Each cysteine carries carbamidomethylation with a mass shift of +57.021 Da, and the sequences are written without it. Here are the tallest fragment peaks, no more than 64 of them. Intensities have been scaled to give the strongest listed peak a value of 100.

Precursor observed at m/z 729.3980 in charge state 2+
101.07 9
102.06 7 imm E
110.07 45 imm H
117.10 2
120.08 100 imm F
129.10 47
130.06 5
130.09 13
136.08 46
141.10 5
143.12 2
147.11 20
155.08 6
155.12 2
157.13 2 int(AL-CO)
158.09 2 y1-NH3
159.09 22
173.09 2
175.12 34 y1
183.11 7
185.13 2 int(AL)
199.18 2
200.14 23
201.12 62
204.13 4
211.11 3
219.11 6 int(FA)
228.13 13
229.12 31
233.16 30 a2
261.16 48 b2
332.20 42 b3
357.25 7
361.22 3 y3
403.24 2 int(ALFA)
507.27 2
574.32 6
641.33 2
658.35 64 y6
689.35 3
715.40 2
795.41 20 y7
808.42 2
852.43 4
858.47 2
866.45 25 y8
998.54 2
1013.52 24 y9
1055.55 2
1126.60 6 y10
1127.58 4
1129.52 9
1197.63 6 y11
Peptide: LFALFAHPAESVR
Confidence: 99%
Formula: C69H104N18O17
Theoretical neutral mass: 1456.7827 Da
Precursor mass error: -0.8 ppm
Bond coverage: 8 of 12
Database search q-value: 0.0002
Order taken from the database: L1-F2, P8-E10, S11-V12

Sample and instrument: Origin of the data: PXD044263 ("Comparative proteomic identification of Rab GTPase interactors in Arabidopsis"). Derived from Arabidopsis thaliana. Recorded for this sample: strain: Col-0; material: roots; treatment: naphthyl acetic acid; dose: 5 µM; time: 3 days after treatment (17 days growth); medium: 0.3x Murashige and Skoog, 1% sucrose, liquid; extract: anti-GFP co-immunoprecipitation of crosslinked microsomes. The proteins had been digested by trypsin. Acquisition was done on Q Exactive.